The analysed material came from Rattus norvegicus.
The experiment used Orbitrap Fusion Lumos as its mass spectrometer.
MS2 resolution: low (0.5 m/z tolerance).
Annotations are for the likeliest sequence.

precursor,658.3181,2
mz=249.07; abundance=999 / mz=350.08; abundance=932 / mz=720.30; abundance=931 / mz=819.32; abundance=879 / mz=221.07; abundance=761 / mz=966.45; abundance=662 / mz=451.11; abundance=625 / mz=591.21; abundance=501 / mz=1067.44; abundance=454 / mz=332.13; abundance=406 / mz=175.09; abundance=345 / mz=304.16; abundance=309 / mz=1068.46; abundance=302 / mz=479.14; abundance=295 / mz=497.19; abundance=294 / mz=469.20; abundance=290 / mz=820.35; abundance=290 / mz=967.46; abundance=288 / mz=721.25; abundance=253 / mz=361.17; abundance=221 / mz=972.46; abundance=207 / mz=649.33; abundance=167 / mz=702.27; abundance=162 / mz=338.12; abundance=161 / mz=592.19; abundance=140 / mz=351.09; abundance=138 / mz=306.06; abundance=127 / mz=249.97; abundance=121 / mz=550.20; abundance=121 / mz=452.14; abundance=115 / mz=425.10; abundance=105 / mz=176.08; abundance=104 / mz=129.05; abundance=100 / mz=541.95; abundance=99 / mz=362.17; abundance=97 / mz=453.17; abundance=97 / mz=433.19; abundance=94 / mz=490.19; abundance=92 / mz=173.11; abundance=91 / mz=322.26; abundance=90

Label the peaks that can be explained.
175.09 y1, 361.17 y3, 490.19 y4, 591.21 y5, 720.30 y6, 819.32 y7, 966.45 y8, 1067.44 y9, 249.07 b2, 350.08 b3, 497.19 b4, 702.27 y6-H2O, 332.13 b3-H2O, 479.14 b4-H2O, 221.07 a2, 469.20 a4, 649.33 prec-H2O^2, 351.09 b3+i, 592.19 y5+i, 721.25 y6+i, 820.35 y7+i, 967.46 y8+i, 1068.46 y9+i

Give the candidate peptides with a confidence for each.
[-17.0265]-QHTFVETESVR
Match probability: 99%

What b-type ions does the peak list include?
b2, b3 and b4.

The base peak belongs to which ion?
The ion b2 gives the peak at m/z 249.07; it corresponds to the first 2 residues (QH), charge 1+.